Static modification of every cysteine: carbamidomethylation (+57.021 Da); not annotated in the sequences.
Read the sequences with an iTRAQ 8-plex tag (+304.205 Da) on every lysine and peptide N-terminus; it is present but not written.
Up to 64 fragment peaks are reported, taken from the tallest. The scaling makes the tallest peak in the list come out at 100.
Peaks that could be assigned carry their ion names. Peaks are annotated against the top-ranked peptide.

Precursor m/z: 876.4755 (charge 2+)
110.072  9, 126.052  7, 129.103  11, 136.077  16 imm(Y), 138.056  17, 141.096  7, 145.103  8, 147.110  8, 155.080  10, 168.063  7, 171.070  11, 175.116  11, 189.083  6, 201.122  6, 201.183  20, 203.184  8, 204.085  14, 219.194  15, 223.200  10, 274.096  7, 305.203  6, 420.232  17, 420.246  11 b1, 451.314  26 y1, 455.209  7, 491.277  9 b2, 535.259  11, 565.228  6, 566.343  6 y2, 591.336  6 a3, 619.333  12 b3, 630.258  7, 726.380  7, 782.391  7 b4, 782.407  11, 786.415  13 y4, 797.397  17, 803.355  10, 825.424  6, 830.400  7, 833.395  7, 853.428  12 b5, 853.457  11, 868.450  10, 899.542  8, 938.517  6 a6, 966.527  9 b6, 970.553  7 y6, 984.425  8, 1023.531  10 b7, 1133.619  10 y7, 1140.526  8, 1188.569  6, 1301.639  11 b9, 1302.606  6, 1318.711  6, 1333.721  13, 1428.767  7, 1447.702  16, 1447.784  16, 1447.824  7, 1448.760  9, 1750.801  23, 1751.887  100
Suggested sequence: DAQYALGYDK
Match confidence: 99%
Next best: none in contention
PTMs: only the fixed ones
Formula: C65[13C]14H122N18[15N]2O24
Monoisotopic mass: 1750.9351 Da
Backbone bonds with an ion: 9 of 9
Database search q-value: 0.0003
Protein match: Complement factor B (CFB, A0ABI7YSR0)
Location: 662-671
Organism: Felis catus
Precursor neutral mass: 1750.936 Da
Order not fixed by the main ion series: none

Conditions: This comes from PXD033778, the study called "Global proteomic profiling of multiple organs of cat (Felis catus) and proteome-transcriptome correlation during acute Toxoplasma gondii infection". Source species: Felis catus. Recorded for this sample: time: 7 days post-infection. The proteins were cleaved with trypsin. Run on TripleTOF 5600.